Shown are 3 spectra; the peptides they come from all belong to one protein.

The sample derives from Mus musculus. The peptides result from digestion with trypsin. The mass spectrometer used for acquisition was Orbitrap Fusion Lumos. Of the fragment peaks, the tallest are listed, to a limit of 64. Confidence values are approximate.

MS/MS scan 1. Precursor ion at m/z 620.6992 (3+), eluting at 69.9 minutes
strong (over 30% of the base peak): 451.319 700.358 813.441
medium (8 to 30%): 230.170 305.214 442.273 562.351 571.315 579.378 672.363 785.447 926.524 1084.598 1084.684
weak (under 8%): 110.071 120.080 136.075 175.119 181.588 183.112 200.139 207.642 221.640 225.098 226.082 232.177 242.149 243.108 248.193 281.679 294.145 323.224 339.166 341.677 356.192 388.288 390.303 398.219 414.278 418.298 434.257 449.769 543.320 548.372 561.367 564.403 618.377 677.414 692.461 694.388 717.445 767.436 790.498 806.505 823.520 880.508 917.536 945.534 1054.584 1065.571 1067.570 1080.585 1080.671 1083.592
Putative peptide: [TMTpro]-HEEILQNLQK[TMTpro]
Est. probability: 99%
Fragment matches: 110.071 = imm(H) | 221.640 = b(1)(2+) | 242.149 = LQ internal | 243.108 = QN internal | 281.679 = y(2)-17(2+) | 305.214 = tag ion | 341.677 = b(3)-18(2+) | 356.192 = LQN internal | 398.219 = b(4)-18(2+) | 414.278 = a(1) | 442.273 = b(1) | 451.319 = y(1) | 543.320 = a(2) | 561.367 = y(2)-18 | 562.351 = y(2)-17 | 571.315 = b(2) | 579.378 = y(2) | 672.363 = a(3) | 692.461 = y(3) | 700.358 = b(3) | 785.447 = a(4) | 806.505 = y(4) | 813.441 = b(4) | 917.536 = y(5)-17 | 926.524 = b(5) | 1054.584 = b(6)
Probable co-eluting peptide: [TMTpro]-IEAVYVSR (2+), giving 175.119 = y(1) | 618.377 = b(3) | 694.388 = y(6) | 717.445 = b(4) | 880.508 = b(5)

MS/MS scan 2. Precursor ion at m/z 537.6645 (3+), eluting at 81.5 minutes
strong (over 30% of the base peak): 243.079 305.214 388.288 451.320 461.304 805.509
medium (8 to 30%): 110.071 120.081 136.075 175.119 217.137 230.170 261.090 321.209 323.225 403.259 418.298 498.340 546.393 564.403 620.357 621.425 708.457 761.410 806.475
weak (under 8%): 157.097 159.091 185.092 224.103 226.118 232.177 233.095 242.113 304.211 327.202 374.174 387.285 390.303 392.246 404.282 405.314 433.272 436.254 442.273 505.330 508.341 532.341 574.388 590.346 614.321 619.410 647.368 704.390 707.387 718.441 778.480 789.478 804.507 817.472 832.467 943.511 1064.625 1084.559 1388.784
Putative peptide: [Acetyl]-SMLK[TMTpro]PSGLK[TMTpro]
Est. probability: 99%
Fragment matches: 224.103 = PSG-18 internal | 233.095 = a(2) | 242.113 = PSG internal | 243.079 = b(2)-18 | 261.090 = b(2) | 305.214 = tag ion | 374.174 = b(3) | 403.259 = y(5)(2+) | 451.320 = y(1) | 546.393 = y(2)-18 | 564.403 = y(2) | 619.410 = y(6)(2+) | 621.425 = y(3) | 708.457 = y(4) | 778.480 = a(4) | 805.509 = y(5) | 806.475 = b(4)

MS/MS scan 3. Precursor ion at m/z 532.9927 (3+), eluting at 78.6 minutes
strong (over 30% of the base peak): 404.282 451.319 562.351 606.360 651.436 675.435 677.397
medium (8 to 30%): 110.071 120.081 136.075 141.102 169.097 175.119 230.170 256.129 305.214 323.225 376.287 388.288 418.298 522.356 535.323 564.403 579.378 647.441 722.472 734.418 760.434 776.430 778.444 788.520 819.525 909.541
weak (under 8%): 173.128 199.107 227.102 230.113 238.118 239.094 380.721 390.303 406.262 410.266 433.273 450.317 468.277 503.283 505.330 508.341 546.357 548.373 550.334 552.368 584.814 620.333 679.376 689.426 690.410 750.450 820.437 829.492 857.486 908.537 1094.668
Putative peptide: [TMTpro]-VMAATPASLK[TMTpro]
Est. probability: 99%
Fragment matches: 141.102 = PA-28 internal | 169.097 = PA internal | 199.107 = TP internal | 238.118 = PAS-18 internal | 256.129 = PAS internal | 305.214 = tag ion | 376.287 = a(1) | 404.282 = b(1) | 410.266 = y(5)(2+) | 451.319 = y(1) | 535.323 = b(2) | 564.403 = y(2) | 606.360 = b(3) | 651.436 = y(3) | 677.397 = b(4) | 722.472 = y(4) | 750.450 = a(5) | 760.434 = b(5)-18 | 778.444 = b(5) | 819.525 = y(5) | 857.486 = b(6)-18
Probable co-eluting peptide: [TMTpro]-VTGIITQGAK[TMTpro] (3+), giving 505.330 = b(2) | 522.356 = y(2) | 562.351 = b(3) | 579.378 = y(3) | 675.435 = b(4) | 788.520 = b(5)

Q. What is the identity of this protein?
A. CAP-Gly domain-containing linker protein 1 (Clip1, Q922J3).

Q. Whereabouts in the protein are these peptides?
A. SMLKPSGLK (2-10), VMAATPASLK (298-307), HEEILQNLQK (993-1002).

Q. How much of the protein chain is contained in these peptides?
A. Together they cover 29 out of 1391 residues (2%).